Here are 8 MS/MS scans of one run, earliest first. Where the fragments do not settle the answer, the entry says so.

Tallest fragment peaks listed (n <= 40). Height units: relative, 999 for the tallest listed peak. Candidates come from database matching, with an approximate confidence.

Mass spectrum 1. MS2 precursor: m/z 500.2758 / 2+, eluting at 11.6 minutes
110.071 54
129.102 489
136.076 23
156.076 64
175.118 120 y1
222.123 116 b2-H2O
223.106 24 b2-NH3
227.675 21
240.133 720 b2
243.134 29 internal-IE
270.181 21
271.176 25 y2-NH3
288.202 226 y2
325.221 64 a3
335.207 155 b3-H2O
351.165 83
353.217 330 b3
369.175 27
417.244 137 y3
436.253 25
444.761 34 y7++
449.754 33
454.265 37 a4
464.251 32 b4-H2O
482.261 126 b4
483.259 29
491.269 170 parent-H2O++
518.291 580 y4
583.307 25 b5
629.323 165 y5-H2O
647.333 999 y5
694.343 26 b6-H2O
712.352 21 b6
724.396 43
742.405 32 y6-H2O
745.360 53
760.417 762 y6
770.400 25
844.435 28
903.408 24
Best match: (-18.01)-EKIETELR
Reliability: probable, 90%
Modified residues: cyclisation to pyroglutamate on the N-terminus | Order not fixed by the main ion series: none

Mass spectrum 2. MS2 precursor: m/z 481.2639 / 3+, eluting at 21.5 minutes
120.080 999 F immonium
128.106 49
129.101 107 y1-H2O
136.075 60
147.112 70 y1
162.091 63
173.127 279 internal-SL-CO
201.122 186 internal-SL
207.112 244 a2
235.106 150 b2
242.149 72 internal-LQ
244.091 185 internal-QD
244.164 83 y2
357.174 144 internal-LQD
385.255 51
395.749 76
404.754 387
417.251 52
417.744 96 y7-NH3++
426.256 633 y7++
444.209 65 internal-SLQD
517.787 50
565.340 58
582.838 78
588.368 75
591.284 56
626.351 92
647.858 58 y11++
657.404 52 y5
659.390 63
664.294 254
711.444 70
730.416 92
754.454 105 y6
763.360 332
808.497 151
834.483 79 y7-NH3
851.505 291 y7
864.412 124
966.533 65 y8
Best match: FSLQDPPNKK(+43.01)PK
Reliability: uncertain, 45%
Alternatives: FSLQDPPNK(+43.01)KPK, uncertain, 45%
Too few site-determining ions to place the modification firmly.

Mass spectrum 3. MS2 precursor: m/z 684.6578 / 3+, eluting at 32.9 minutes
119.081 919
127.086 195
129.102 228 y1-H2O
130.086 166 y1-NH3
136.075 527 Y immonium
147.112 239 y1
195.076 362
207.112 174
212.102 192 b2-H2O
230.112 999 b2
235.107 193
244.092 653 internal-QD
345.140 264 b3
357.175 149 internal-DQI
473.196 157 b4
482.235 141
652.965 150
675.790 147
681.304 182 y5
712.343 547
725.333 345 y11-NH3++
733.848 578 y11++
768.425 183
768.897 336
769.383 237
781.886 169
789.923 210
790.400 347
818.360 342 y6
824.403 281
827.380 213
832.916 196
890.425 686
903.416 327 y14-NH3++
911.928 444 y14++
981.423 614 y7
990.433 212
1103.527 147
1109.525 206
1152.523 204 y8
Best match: TQDQISNIK(+43.01)YHEEFEK
Reliability: probable, 85%
Alternatives: something unlisted, outside chance, 15%
Modified residues: carbamylation on K9 | Order not fixed by the main ion series: T1-Q2, S6-I8, E12-E15

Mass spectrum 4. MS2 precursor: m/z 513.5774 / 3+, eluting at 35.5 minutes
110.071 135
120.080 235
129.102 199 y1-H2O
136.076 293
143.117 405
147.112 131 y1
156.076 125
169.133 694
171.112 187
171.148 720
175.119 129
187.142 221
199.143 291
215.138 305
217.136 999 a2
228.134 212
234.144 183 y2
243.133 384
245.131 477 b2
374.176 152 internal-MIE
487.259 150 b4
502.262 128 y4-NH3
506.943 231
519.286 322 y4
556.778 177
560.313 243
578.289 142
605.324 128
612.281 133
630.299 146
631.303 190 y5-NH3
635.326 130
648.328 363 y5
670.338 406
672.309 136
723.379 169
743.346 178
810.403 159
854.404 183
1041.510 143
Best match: LMIEMDGTENK(+43.01)SK
Reliability: probable, 90%
Modified residues: carbamylation on K11 | Order not fixed by the main ion series: L1-M2, I3-E4, M5-T8, N10-K11

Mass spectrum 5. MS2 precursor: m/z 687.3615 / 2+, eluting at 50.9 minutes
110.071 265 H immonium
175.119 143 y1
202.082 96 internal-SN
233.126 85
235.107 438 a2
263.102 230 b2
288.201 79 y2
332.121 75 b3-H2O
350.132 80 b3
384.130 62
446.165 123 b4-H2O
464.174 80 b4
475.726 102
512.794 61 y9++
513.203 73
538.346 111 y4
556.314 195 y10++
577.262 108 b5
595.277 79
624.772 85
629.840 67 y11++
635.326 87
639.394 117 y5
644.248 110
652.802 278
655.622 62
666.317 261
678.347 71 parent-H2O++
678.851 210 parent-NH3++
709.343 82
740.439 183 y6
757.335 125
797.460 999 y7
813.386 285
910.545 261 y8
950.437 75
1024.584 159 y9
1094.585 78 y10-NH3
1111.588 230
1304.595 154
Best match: DFSNLGTTHLLR
Reliability: secure, 99%
Modified residues: none | Order not fixed by the main ion series: H9-L10

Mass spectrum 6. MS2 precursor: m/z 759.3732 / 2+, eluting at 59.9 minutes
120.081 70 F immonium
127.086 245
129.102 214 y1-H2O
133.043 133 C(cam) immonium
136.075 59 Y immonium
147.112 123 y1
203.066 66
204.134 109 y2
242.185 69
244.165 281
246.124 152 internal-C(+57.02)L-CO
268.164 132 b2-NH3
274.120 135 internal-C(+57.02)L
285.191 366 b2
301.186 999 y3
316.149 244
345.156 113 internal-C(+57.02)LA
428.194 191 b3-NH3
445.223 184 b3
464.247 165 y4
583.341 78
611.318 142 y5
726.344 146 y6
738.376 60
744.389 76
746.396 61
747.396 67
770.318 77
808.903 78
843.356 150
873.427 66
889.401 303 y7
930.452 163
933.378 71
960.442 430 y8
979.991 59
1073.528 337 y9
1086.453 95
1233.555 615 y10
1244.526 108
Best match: LK(+43.01)C(+57.02)LAYDFYPGK
Reliability: probable, 90%
Modified residues: carbamylation on K2 and carbamidomethylation on C3 | Order not fixed by the main ion series: L1-K2

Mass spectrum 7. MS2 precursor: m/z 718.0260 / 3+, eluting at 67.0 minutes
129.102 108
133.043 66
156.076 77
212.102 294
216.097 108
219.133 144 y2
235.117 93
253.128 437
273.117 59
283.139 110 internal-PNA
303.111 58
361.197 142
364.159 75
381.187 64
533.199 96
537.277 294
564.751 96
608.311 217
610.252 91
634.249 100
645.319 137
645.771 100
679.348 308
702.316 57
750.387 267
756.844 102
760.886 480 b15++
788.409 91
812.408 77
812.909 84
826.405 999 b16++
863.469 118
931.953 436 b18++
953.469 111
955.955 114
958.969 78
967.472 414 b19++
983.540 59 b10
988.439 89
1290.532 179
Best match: KVADALTNAVAHVDDMPNALS
Reliability: probable, 90%
Modified residues: none | Order not fixed by the main ion series: K1-V10, A11-D15, P17-N18, L20-S21

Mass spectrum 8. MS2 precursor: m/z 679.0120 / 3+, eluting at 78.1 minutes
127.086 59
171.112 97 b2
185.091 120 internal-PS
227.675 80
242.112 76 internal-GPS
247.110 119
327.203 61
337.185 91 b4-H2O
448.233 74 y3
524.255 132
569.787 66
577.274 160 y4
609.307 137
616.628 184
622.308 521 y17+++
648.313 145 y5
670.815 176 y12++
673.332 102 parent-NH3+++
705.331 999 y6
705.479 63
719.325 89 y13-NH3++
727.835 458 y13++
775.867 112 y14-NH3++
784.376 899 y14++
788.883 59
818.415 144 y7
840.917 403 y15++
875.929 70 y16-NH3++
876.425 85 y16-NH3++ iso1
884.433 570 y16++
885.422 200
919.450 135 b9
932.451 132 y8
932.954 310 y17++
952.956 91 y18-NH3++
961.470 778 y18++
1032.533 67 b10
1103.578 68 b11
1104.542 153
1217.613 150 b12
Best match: IGPSILNSDLANLGAEC(+57.02)LR, carrying a sodium ion in place of a proton (+21.982 Da) at an undetermined site
Reliability: probable, 90%

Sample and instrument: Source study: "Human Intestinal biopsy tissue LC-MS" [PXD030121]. Organism of origin: Homo sapiens. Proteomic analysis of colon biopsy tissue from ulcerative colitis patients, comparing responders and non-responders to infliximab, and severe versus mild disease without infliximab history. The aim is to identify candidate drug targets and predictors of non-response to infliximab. Digestion: trypsin. How were the spectra acquired? On Orbitrap Exploris 480, using HCD.